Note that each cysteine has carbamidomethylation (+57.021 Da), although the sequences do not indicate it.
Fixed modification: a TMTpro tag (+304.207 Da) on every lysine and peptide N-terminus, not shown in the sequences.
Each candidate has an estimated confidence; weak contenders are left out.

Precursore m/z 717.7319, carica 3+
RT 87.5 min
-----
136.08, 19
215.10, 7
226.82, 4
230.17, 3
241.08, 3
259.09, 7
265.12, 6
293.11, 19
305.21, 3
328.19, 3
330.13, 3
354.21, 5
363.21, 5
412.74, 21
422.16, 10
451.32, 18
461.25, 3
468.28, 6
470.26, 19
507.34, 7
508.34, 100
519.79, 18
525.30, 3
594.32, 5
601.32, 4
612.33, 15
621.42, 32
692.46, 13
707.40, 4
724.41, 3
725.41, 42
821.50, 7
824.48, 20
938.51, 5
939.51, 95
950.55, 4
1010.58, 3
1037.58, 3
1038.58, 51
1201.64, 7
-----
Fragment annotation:
  136.08 imm. Y
  215.10 VD internal
  241.08 EE-H2O internal
  259.09 EE internal
  265.12 YE-CO internal
  293.11 YE internal
  305.21 tag ion
  328.19 LVD internal
  330.13 EEA internal
  422.16 YEE internal
  451.32 y1
  468.28 b1
  508.34 y2
  525.30 b2
  594.32 b3-H2O
  612.33 b3
  621.42 y3
  692.46 y4
  707.40 b4-H2O
  725.41 b4
  821.50 y5
  824.48 b5
  939.51 b6
  950.55 y6
  1010.58 a7
  1038.58 b7
  1201.64 b8
Putative IDs:
1. YGSLVDVYEEAIGK, probability 99%
PTMs: only the fixed ones; Formula: C86[13C]14H157N17[15N]4O30; Theoretical neutral mass: 2150.1756 Da; Mass error: -0.8 ppm; Backbone bonds with an ion: 13 of 13; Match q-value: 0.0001; Protein: Long-chain-fatty-acid--CoA ligase (fadD, Q6MM42); Position in protein: 22-35; Species: Bdellovibrio bacteriovorus; Observed mass: 2150.174 Da

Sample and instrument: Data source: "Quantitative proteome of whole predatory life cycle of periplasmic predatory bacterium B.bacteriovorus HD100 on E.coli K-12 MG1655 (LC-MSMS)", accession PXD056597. The sample analysed here came from Bdellovibrio bacteriovorus HD100. Conditions of this sample: strain: HD100 and K-12 MG1655; material: cell pellet; genotype: wild type; medium: Ca/HEPES buffer. Proteins were subjected to digestion with trypsin. What were the spectra measured on? Orbitrap Fusion Lumos.